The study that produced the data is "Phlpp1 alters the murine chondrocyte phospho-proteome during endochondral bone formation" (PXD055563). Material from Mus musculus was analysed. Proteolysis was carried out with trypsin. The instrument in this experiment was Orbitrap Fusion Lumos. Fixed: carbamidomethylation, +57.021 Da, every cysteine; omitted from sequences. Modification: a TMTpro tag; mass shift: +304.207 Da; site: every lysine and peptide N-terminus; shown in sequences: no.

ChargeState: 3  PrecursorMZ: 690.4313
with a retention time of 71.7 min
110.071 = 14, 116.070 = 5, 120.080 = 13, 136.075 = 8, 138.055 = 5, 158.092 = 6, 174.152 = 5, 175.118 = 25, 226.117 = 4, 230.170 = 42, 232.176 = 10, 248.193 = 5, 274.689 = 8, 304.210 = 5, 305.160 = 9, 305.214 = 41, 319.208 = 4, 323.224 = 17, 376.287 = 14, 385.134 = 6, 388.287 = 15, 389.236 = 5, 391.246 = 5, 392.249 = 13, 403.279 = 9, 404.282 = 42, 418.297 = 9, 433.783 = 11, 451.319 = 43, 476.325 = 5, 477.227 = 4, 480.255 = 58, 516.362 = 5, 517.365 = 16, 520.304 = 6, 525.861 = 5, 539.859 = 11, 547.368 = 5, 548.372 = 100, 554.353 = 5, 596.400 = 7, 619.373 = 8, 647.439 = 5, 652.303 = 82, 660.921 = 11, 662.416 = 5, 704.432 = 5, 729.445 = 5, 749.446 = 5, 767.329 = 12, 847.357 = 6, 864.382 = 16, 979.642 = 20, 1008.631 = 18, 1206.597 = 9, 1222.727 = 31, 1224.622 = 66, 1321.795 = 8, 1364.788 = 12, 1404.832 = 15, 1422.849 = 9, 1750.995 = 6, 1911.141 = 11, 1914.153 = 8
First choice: KELVLESNPK
Certainty: 0.99
PTMs: only the fixed ones | Intensity explained: 27% | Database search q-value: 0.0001 | Source protein: DNA repair endonuclease XPF (Ercc4, Q9QZD4) | Residues: 371-380 | Precursor neutral mass: 2068.272 Da | Order not shown by the fragments: K1-E2
Fragment annotation: 274.689 is y2(2+) | 305.214 is tag ion | 433.783 is b2(2+) | 451.319 is y1 | 539.859 is b4(2+) | 548.372 is y2 | 596.400 is b5(2+) | 660.921 is b6(2+) | 662.416 is y3 | 704.432 is b7(2+) | 749.446 is y4 | 979.642 is b3
Likely also present: VKGDVDVTVPK/3 at m/z 690.43, with 647.439 is y3 | 1008.631 is b4 | 1222.727 is b6 | 1321.795 is b7 | 1422.849 is b8